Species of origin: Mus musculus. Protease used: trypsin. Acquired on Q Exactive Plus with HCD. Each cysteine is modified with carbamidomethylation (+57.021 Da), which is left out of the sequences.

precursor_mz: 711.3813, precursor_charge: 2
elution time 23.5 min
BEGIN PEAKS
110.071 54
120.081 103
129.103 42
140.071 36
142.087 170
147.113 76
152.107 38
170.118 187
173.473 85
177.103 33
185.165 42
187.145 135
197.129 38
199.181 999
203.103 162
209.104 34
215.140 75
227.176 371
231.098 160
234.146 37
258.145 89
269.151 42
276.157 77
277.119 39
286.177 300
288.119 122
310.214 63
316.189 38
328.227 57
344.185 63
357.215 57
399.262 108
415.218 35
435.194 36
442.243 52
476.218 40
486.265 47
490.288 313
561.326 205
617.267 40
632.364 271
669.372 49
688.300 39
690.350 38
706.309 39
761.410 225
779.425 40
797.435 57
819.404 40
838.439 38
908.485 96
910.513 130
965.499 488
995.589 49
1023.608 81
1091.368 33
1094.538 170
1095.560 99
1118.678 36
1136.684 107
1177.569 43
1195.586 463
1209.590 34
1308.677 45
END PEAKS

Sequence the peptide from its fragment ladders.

In neutral form, the 2+ precursor at m/z 711.3813 has a mass of 1420.748 Da.

Stepping through the y ions from the C-terminus, beginning from water plus a proton (19.018):
y1 147.113: +128.095 = K
y2 276.157: +129.044 = E
y? 490.288: +214.131 = possibly L/I + T
y? 561.326: +71.038 = A
y? 632.364: +71.038 = A
y? 761.410: +129.046 = E
y? 908.485: +147.075 = F
y? 965.499: +57.014 = G
y? 1094.538: +129.039 = E
y? 1195.586: +101.048 = T
y? 1308.677: +113.091 = L/I
Intact peptide (MH+) less the final y ion: 113.08 = L/I

Here is the b series, read from the N-terminus and starting from a proton (1.007):
b2 227.176: +226.169 = perhaps L/I + L/I
b3 328.227: +101.051 = T

These singly charged ions give only part of the sequence: LLTEGFEAA{214.131}EK. Mass does not tell L from I, so L stands for either.

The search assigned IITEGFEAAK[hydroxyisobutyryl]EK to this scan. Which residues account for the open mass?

214.131 = K[hydroxyisobutyryl] (calculated 214.132)
The peptide's calculated mass is 1420.745 Da.

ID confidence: probable, 90%
Fragment matches:
120.081,imm(F)
129.103,y1-H2O
147.113,y1
187.145,int. IT-CO
197.129,int. IT-H2O
199.181,a2
203.103,int. TE-CO
215.140,int. IT
227.176,b2
231.098,int. TE
258.145,y2-H2O
276.157,y2
277.119,int. FE
286.177,int. AK[hydroxyisobutyryl]
288.119,int. TEG
310.214,b3-H2O
316.189,int. K[hydroxyisobutyryl]E-CO
328.227,b3
344.185,int. K[hydroxyisobutyryl]E
357.215,int. AAK[hydroxyisobutyryl]
415.218,int. AK[hydroxyisobutyryl]E
490.288,y3
561.326,y4
632.364,y5
761.410,y6
908.485,y7
965.499,y8
1094.538,y9
1177.569,y10-H2O
1195.586,y10
1308.677,y11